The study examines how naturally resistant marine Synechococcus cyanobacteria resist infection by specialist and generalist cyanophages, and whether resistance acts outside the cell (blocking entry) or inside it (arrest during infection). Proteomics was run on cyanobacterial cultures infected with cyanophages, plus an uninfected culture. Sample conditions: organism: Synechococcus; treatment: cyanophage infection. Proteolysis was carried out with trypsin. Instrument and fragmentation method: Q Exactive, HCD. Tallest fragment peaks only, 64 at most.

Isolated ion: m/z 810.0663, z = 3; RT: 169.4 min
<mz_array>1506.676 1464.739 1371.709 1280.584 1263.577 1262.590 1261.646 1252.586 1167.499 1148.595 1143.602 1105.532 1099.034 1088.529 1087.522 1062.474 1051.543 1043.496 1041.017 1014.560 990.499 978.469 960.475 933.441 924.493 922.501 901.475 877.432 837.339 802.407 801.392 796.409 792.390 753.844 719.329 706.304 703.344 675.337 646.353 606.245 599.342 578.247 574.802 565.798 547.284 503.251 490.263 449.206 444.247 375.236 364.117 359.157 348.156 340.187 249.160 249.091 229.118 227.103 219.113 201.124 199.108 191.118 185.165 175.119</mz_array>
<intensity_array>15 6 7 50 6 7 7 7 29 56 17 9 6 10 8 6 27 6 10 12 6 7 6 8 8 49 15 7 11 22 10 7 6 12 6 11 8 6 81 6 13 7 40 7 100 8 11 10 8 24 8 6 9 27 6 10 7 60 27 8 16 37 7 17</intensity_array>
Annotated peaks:
175.119: y1 +R
375.236: y3 +TV
490.263: y4 +D
547.284: y5 +G
646.353: y6 +V
922.501: y8 +IY
1051.543: y9 +E
1148.595: y10 +P
574.802: y10^2
990.499: y17^2
1041.017: y18^2 +T
1105.532: y19^2 +E
219.113: b2 +AF
348.156: b3 +E
449.206: b4 +T
578.247: b5 +E
706.304: b6 +Q
837.339: b7 +M
1167.499: b10 +KSD
1280.584: b11 +L
1506.676: b13 +PE
753.844: b13^2
792.390: y7-NH3
565.798: y10-H2O^2
191.118: a2
1252.586: a11
199.108: int(PE-CO)
201.124: int(TV)
227.103: int(PE)
229.118: int(DL)
340.187: int(LPE)
359.157: int(TEQ)
444.247: int(KSDL)
503.251: int(PEIY)
Potential peptides:
1) AFETEQMKSDLPEIYVGDTVR	almost certain
Mods: none | Elemental formula: C106H166N26O37S | Mass error: +5.9 ppm | Explained intensity: 76% | Bond coverage: 15 of 20 | Observed mass: 2427.177 Da | Residues the ladder does not order: A1-F2, K8-D10, I14-Y15, T19-V20